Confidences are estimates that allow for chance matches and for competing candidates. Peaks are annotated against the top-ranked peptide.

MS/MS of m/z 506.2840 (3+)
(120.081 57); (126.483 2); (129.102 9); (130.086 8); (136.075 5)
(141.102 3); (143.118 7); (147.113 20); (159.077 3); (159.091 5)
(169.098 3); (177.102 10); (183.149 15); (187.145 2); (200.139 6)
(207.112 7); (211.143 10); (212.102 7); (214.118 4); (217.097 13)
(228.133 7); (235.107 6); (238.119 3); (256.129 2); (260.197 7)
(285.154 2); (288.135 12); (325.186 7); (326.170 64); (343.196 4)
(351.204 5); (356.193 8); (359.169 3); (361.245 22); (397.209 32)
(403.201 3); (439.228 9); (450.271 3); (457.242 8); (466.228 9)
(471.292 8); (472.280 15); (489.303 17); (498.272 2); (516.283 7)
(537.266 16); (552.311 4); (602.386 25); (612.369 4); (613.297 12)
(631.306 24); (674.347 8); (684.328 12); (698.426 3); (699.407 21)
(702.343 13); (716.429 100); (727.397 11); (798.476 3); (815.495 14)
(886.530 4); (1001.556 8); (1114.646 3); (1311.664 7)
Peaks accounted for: 120.081 [Imm-F], 129.102 [y1-H2O], 130.086 [y1-NH3], 141.102 [AP-CO internal], 147.113 [y1], 159.077 [SA internal], 169.098 [AP internal], 183.149 [PL-CO internal], 200.139 [NL-CO internal], 207.112 [a2], 211.143 [PL internal], 214.118 [VN internal], 217.097 [b2-H2O], 228.133 [NL internal], 235.107 [b2], 238.119 [SAP-H2O internal], 256.129 [SAP internal], 260.197 [y2], 285.154 [AVN internal], 288.135 [b3-H2O], 325.186 [LQT-H2O internal], 326.170 [PLD internal], 343.196 [LQT internal], 356.193 [NLQ internal], 361.245 [y3], 397.209 [APLD internal], 403.201 [b4], 457.242 [NLQT internal], 471.292 [y4-H2O], 472.280 [y4-NH3], 489.303 [y4], 498.272 [b5-H2O], 516.283 [b5], 602.386 [y5], 613.297 [b6-H2O], 631.306 [b6], 674.347 [a7], 684.328 [b7-H2O], 698.426 [y6-H2O], 699.407 [y6-NH3], 702.343 [b7], 716.429 [y6], 798.476 [y7-NH3], 815.495 [y7], 886.530 [y8], 1001.556 [y9], 1114.646 [y10]
Interpretation: FSAPLDAVNLQTLK
Confidence: 99%
Other possibilities: n/a
PTMs: none; Chemical formula: C69H113N17O21; Calculated monoisotopic mass: 1515.8297 Da; Precursor mass error: +0.3 ppm; Matched intensity: 86%; Source protein: Uncharacterized protein (SMACR_06077, A0A8S8ZRW3); Residues: 14-27; Species: Sordaria macrospora; Order taken from the database: F1-S2, A3-P4

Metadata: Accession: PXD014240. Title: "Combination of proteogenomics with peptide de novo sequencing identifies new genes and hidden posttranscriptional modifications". Organism of origin: Sordaria macrospora. Recorded for this sample: strain: R19027 (wild type); genotype: wild type; genome: PRJNA391581; material: mycelium; time: 7 days; medium: BMM liquid medium; method: trypsin digestion, pH 8. Protein cleavage by trypsin.